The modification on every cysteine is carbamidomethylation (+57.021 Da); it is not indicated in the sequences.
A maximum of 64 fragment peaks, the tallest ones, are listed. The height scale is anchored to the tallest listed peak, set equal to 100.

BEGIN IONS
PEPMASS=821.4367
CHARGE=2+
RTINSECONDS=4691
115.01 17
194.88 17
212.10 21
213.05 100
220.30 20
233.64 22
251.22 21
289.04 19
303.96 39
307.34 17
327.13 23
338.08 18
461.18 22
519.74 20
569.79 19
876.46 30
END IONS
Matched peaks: {"b2": 212.10, "b3": 327.13, "y7": 876.46}
Assignment: NPDVGLK[Acetyl]PVWYSPK, tentative, 60%

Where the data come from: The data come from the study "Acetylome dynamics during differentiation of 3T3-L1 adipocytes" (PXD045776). Sample origin: Mus musculus. Conditions of this sample: strain: 3T3-L1; material: differentiating adipocyte cells; extract: acetyl-lysine peptide immunoaffinity enrichment. The protein sample was treated with trypsin for digestion. MS/MS acquired on Q Exactive HF.